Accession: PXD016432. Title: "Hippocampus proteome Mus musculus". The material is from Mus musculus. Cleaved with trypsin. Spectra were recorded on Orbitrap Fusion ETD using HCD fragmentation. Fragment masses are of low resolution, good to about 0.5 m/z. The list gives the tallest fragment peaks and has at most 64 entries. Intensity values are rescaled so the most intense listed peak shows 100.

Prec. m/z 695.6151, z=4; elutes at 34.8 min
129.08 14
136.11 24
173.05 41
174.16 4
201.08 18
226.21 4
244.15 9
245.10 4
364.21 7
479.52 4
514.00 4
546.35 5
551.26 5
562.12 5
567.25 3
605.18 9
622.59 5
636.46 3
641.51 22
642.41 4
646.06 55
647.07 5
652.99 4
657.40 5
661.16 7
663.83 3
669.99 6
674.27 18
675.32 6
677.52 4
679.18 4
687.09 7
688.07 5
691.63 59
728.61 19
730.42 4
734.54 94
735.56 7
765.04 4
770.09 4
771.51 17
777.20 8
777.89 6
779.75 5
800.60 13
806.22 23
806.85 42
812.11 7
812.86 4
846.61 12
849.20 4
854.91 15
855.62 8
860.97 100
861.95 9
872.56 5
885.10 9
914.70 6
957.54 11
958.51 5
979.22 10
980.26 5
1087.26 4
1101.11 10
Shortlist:
1) SLYSEPFKEC[Carbamidomethyl]PKVEKPSVQSSKPK, probability 99%
Chemical formula: C124H199N31O39S
Theoretical neutral mass: 2778.4262 Da
Backbone bonds with an ion: 8 of 23
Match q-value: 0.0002
Taxon: Mus musculus
Stretches of unproven order: S1-L2, S4-K8, E9-C10, P11-K15, P16-V18, S20-K22, P23-K24
Ions assigned:
* 129.08 = y1-H2O
* 136.11 = Y immonium
* 173.05 = a2
* 201.08 = b2
* 244.15 = y2
* 364.21 = b3
* 546.35 = y5
* 674.27 = y6
* 675.32 = y6 M+1
* 770.09 = y14^2+
* 806.22 = y21^3+ or b7-H2O
* 914.70 = y16^2+
* 957.54 = y9
* 958.51 = y9 M+1